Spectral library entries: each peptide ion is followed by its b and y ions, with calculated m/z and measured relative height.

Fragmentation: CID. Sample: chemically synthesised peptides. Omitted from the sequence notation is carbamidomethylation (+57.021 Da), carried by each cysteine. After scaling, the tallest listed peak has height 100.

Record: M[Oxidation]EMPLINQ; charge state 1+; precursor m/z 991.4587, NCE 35
374.203  3 [y3];
408.126  11 [b3];
487.287  1 [y4];
505.179  2 [b4];
584.340  100 [y5];
618.263  16 [b5];
715.381  23 [y6];
731.347  100 [b6];
845.390  34 [b7]

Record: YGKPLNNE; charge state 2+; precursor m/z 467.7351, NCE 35
148.060  18 [y1];
221.092  16 [b2];
262.103  29 [y2];
337.187  3 [b6++];
349.187  47 [b3];
376.146  16 [y3];
386.203  34 [y7++];
394.208  34 [b7++];
446.240  24 [b4];
559.324  24 [b5];
586.283  100 [y5];
673.367  50 [b6];
714.378  34 [y6];
771.400  47 [y7];
787.410  39 [b7]

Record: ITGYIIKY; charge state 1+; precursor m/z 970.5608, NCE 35
310.176  7 [y2];
423.260  10 [y3];
435.224  53 [b4];
536.344  5 [y4];
548.308  100 [b5];
661.392  53 [b6];
699.408  4 [y5];
756.429  9 [y6];
789.487  16 [b7];
857.477  6 [y7]

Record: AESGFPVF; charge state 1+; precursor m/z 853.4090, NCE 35
265.155  1 [y2];
345.140  1 [b4];
362.207  100 [y3];
492.209  22 [b5];
509.276  5 [y4];
566.297  3 [y5];
589.262  6 [b6];
653.329  16 [y6];
688.330  78 [b7]

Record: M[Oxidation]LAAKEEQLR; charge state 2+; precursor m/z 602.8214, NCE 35
261.127  36 [b2];
332.164  43 [b3];
401.725  7 [y6++];
403.201  14 [b4];
416.262  21 [y3];
437.243  14 [y7++];
472.762  64 [y8++];
529.304  14 [y9++];
545.304  43 [y4];
660.339  7 [b6];
674.347  100 [y5];
789.381  7 [b7];
802.442  79 [y6];
873.479  93 [y7];
944.516  71 [y8];
1030.524  7 [b9]

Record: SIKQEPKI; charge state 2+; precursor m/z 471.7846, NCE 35
201.123  19 [b2];
229.142  3 [b4++];
243.650  10 [y4++];
260.197  20 [y2];
293.663  1 [b5++];
329.218  7 [b3];
342.190  12 [b6++];
357.250  100 [y3];
371.727  69 [y6++];
406.237  100 [b7++];
428.269  13 [y7++];
457.277  12 [b4];
486.292  6 [y4];
586.320  82 [b5];
614.351  28 [y5];
683.372  21 [b6];
742.446  61 [y6];
811.467  17 [b7]

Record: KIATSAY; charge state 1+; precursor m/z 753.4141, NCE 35
242.186  6 [b2];
253.118  3 [y2];
313.223  27 [b3];
340.150  2 [y3];
414.271  15 [b4];
441.198  3 [y4];
501.303  21 [b5];
512.235  12 [y5];
572.340  100 [b6];
625.319  10 [y6]

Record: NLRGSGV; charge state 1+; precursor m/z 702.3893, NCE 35
228.134  16 [b2];
384.235  100 [b3];
441.257  9 [b4];
475.262  34 [y5];
528.289  13 [b5];
585.310  37 [b6];
588.346  20 [y6]

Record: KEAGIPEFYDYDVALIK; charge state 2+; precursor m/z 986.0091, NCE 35
373.281  1 [y3];
444.318  1 [y4];
499.287  31 [b5];
543.386  7 [y5];
725.383  3 [b7];
736.869  7 [y12++];
764.354  1 [b13++];
799.872  3 [b14++];
821.477  8 [y7];
856.414  2 [b15++];
872.451  3 [b8];
912.956  2 [b16++];
921.962  1 [y16++];
936.504  3 [y8];
1035.515  2 [b9];
1099.567  5 [y9];
1150.542  6 [b10];
1246.635  6 [y10];
1375.678  2 [y11];
1428.632  8 [b12];
1472.731  100 [y12];
1527.700  2 [b13];
1585.815  1 [y13];
1598.737  3 [b14];
1642.836  3 [y14];
1711.821  5 [b15];
1713.873  3 [y15];
1824.905  2 [b16]

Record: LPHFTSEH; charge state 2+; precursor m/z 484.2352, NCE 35
156.077  2 [y1];
285.119  2 [y2];
348.203  1 [b3];
379.167  100 [y6++];
427.693  13 [y7++];
473.199  3 [y4];
620.267  4 [y5];
757.326  3 [y6];
812.394  2 [b7]

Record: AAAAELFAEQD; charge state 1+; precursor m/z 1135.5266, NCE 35
527.282  9 [b6];
609.251  10 [y5];
674.351  44 [b7];
722.336  10 [y6];
745.388  46 [b8];
851.378  4 [y7];
874.430  100 [b9];
922.415  3 [y8];
993.452  4 [y9];
1002.489  71 [b10]